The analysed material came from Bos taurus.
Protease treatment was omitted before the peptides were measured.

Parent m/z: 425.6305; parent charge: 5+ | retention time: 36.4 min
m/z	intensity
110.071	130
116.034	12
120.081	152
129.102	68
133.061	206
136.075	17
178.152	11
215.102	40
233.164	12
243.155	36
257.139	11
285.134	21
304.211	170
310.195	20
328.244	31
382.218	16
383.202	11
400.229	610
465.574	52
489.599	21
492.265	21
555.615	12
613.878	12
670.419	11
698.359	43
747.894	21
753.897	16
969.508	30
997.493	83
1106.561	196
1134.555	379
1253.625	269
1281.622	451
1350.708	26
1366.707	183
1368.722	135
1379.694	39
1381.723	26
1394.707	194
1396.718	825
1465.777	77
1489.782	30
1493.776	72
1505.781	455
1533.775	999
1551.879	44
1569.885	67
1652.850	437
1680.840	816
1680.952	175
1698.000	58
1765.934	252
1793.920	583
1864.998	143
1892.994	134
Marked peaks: [(133.061, "y1"), (400.229, "b3"), (1396.718, "b10"), (1533.775, "b11"), (1680.840, "b12"), (1793.920, "b13"), (1892.994, "b14"), (116.034, "y1-NH3"), (215.102, "y2-NH3"), (382.218, "b3-H2O"), (383.202, "b3-NH3"), (1379.694, "b10-NH3"), (1368.722, "a10"), (1505.781, "a11"), (1652.850, "a12"), (1765.934, "a13"), (1864.998, "a14"), (257.139, "int(HF-CO)"), (285.134, "int(HF)"), (110.071, "imm(H)"), (120.081, "imm(F)"), (136.075, "imm(Y)")]
Best hit: RKDPKYREWHHFLVVN
Probability: 0.90
Modified residues: none
Calculated monoisotopic mass: 2123.1177 Da
Precursor mass error: -0.7 ppm
Backbone bonds with an ion: 7 of 15
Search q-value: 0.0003
Taxon: Bos taurus
Observed mass: 2123.116 Da